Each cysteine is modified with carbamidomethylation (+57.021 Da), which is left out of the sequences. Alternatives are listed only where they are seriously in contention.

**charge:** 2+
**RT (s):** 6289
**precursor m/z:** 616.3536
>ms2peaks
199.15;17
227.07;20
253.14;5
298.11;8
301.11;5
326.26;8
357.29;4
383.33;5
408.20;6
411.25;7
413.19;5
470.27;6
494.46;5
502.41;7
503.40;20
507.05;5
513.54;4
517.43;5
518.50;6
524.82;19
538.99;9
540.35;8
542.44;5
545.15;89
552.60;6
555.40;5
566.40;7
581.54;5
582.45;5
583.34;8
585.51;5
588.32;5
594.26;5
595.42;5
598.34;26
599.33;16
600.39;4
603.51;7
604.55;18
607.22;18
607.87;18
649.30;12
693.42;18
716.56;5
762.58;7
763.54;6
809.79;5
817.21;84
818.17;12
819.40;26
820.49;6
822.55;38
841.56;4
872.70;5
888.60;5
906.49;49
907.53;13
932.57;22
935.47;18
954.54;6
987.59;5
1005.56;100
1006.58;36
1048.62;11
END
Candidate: IIVSGLEEIMK (confidence 0.99)
Chemical formula: C55H98N12O17S
Mass error: +2.7 ppm
Intensity explained: 39%
Protein match: Uncharacterized protein YyaT (yyaT, P37504)
Organism: Bacillus subtilis
Ions assigned: y9 = 1005.56, y8 = 906.49, y9 13C = 1006.58, y7 = 819.40, b2 = 227.07, y9(2+) = 503.40, parent-H2O(2+) = 607.22, a2 = 199.15, y8 13C = 907.53, y5 = 649.30, b6 = 583.34, b3 = 326.26, b9 = 954.54, b5 = 470.27, y7 13C = 820.49, b4 = 413.19, a6 = 555.40, y9-H2O = 987.59, b8 = 841.56

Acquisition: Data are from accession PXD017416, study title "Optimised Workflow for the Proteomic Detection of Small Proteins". Sample organism: Bacillus subtilis subsp. subtilis str. 168. Experimental condition: strain: 168 trp+; material: cells; extract: trypsin digest; method: LTQ Orbitrap Elite, CID. Enzymatic digestion was performed using trypsin. Peptide fragmentation: CID. MS2 resolution: low (0.5 m/z tolerance).